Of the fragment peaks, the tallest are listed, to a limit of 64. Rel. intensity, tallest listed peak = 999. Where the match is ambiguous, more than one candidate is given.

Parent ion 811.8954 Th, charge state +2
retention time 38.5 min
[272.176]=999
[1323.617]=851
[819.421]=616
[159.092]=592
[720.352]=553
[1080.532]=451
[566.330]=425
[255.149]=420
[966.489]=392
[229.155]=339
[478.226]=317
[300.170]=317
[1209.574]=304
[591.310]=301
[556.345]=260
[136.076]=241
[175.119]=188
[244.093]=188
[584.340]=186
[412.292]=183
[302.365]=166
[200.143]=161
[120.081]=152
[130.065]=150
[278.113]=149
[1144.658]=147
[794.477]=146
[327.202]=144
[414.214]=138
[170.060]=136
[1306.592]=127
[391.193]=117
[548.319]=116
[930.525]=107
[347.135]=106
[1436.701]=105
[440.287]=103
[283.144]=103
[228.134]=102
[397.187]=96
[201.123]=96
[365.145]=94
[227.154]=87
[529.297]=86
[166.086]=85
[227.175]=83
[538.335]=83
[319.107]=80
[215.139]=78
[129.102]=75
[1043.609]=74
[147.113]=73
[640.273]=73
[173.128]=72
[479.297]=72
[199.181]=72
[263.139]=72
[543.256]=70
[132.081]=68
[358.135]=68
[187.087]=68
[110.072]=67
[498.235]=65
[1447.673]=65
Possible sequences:
1) WLNENFVELSSER: 0.99
PTMs: none; Molecular formula: C72H107N19O24; Bond coverage: 11 of 12; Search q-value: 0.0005; Residues the ladder does not order: S11-E12
Explained peaks: 175.119 -> y1, 391.193 -> y3, 478.226 -> y4, 591.310 -> y5, 720.352 -> y6, 819.421 -> y7, 966.489 -> y8, 1080.532 -> y9, 1209.574 -> y10, 1323.617 -> y11, 1436.701 -> y12, 300.170 -> b2, 414.214 -> b3, 543.256 -> b4, 1306.592 -> y11-NH3, 397.187 -> b3-NH3, 640.273 -> b5-NH3, 272.176 -> a2, 173.128 -> internal LS-CO, 201.123 -> internal LS, 228.134 -> internal LN, 244.093 -> internal NE, 358.135 -> internal NEN, 120.081 -> imm. F, 159.092 -> imm. W
Likely interfering peptide: YNSLTINNDITLLK [z=2] - 147.113 -> y1, 278.113 -> b2, 365.145 -> b3, 930.525 -> y8, 1043.609 -> y9, 1144.658 -> y10

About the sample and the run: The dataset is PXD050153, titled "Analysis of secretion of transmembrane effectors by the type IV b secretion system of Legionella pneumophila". The sample material stems from Legionella pneumophila. Digestion of the proteins employed trypsin. MS instrument: Q Exactive | fragmentation: HCD.